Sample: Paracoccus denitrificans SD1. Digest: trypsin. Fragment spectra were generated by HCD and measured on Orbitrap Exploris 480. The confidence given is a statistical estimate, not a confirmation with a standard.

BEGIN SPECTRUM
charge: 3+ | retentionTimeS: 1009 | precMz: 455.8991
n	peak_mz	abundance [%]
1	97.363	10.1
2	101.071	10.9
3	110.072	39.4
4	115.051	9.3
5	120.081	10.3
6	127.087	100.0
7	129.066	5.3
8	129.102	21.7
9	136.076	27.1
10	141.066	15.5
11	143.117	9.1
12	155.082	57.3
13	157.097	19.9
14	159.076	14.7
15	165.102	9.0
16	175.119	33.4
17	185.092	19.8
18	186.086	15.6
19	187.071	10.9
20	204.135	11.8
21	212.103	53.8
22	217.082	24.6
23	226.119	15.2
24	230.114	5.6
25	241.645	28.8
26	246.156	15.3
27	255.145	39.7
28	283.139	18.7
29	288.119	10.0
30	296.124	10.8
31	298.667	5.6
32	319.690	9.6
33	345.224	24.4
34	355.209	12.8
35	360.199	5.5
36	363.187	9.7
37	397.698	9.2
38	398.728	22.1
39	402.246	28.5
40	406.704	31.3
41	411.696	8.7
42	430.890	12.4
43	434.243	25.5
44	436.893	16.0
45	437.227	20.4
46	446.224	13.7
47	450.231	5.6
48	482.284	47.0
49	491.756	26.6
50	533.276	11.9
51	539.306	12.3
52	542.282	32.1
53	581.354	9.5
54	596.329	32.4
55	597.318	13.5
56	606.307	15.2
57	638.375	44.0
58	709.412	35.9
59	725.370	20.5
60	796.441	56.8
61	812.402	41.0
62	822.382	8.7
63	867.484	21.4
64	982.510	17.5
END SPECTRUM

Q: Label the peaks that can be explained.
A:
* 101.07 = internal GA-CO
* 110.07 = imm. H
* 127.09 = a2
* 129.07 = internal GA
* 129.10 = internal GV-CO
* 141.07 = internal AS-H2O
* 155.08 = b2
* 157.10 = internal GV
* 159.08 = internal AS
* 175.12 = y1
* 187.07 = internal N(deam)A
* 212.10 = b3
* 217.08 = internal TN(deam)
* 226.12 = internal PGA
* 230.11 = internal GAT
* 241.65 = y4++
* 246.16 = y2
* 255.15 = a4
* 283.14 = b4
* 288.12 = internal ATN(deam)
* 319.69 = y6++
* 345.22 = y3
* 355.21 = y7++
* 398.73 = y8++
* 434.24 = y9++
* 436.89 = y14+++
* 437.23 = y14+++ isotope
* 450.23 = parent-NH3+++
* 482.28 = y4
* 491.76 = y10++
* 533.28 = y11-H2O++
* 542.28 = y11++
* 581.35 = y5
* 606.31 = y13++
* 638.38 = y6
* 709.41 = y7
* 796.44 = y8
* 867.48 = y9
* 982.51 = y10

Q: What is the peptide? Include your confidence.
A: GPGATN(deam)ASAGVHVAR (prob. 99%)